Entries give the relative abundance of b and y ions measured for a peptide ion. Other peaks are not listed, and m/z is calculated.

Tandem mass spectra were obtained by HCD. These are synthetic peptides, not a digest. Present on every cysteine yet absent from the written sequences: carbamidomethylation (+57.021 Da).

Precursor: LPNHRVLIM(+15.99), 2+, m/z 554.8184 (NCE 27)
(166.053,21) "y1"
(211.144,6) "b2"
(279.137,14) "y2"
(325.187,2) "b3"
(359.211,5) "b6++"
(392.221,3) "y3"
(392.729,4) "y6++"
(415.753,22) "b7++"
(449.750,16) "y7++"
(462.246,2) "b4"
(472.295,26) "b8++"
(491.290,2) "y4"
(498.276,100) "y8++"
(618.347,2) "b5"
(647.391,7) "y5"
(717.415,6) "b6"
(784.450,11) "y6"
(830.500,16) "b7"
(898.493,19) "y7"
(943.584,10) "b8"
(995.545,6) "y8"

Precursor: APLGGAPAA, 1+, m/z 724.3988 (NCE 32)
(161.092,1) "y2"
(169.097,30) "b2"
(258.145,88) "y3"
(282.181,8) "b3"
(329.182,11) "y4"
(339.203,8) "b4"
(396.224,59) "b5"
(443.225,4) "y6"
(467.261,100) "b6"
(564.314,7) "b7"
(635.351,8) "b8"
(653.362,10) "y8"

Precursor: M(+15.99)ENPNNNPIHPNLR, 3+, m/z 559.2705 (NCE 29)
(175.119,5) "y1"
(250.153,1) "y4++"
(277.085,35) "b2"
(288.203,1) "y2"
(318.682,10) "y5++"
(391.128,24) "b3"
(402.246,2) "y3"
(423.751,17) "y7++"
(480.772,6) "y8++"
(499.299,60) "y4"
(537.794,8) "y9++"
(594.815,10) "y10++"
(636.358,38) "y5"
(643.342,100) "y11++"
(700.363,29) "y12++"
(716.267,2) "b6"
(749.442,3) "y6"
(764.884,4) "y13++"
(830.310,4) "b7"
(846.494,21) "y7"
(960.537,4) "y8"
(1074.580,3) "y9"